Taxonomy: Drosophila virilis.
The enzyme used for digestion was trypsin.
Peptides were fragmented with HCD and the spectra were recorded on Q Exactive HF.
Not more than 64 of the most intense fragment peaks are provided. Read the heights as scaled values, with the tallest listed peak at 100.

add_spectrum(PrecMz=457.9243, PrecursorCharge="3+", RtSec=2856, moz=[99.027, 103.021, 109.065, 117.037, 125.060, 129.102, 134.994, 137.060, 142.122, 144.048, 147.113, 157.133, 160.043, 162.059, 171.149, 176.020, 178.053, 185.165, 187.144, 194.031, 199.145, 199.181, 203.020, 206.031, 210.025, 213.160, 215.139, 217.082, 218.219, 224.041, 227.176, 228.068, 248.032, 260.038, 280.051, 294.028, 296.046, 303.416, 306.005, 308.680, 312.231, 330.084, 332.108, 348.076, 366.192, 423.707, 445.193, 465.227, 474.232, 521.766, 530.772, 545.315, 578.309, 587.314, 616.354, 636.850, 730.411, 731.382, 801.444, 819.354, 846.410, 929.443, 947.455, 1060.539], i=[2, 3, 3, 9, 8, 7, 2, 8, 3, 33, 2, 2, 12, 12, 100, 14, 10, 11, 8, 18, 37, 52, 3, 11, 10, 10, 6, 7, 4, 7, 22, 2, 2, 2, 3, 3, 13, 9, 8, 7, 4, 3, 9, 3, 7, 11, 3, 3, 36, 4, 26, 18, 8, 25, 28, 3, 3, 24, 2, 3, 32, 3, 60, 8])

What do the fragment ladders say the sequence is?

The precursor sits at m/z 457.9243 with charge 3+, so the neutral mass is 1370.751 Da.

y ladder, starting at 19.018 for water plus a proton, read from the C-terminus:
y1 147.113: +128.095 = K
y? 545.315: +398.202 = a gap that this step does not resolve
y? 616.354: +71.039 = A
y? 731.382: +115.028 = D
y? 846.410: +115.028 = D
y? 947.455: +101.045 = T
y? 1060.539: +113.084 = L/I
How far from the last y ion to MH+? 311.22 = a gap that this step does not resolve

Start at 1.007 (a proton) and follow the b series from the N-terminus:
b2 199.145: +198.138 = tentatively V + V
b3 312.231: +113.086 = L/I

These steps get as far as {198.138}LLTDDA{398.202}K, leaving the gaps open. L stands for leucine or isoleucine, which have the same mass.

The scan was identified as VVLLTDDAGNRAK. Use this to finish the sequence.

VV weighs 198.137, for the gap of 198.138.
GNRA weighs 398.203, for the gap of 398.202.
The peptide's calculated mass is 1370.752 Da.

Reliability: very strong
Fragment matches:
147.113,y1
545.315,y5
616.354,y6
308.680,y6++
731.382,y7
366.192,y7++
846.410,y8
423.707,y8++
947.455,y9
474.232,y9++
1060.539,y10
530.772,y10++
587.314,y11++
636.850,y12++
199.145,b2
312.231,b3
129.102,y1-H2O
929.443,y9-H2O
465.227,y9-H2O++
521.766,y10-H2O++
578.309,y11-H2O++
171.149,a2
185.165,int. VL-CO
187.144,int. LT-CO
199.181,int. LL-CO
213.160,int. VL
215.139,int. LT
217.082,int. TD
227.176,int. LL
332.108,int. TDD
445.193,int. LTDD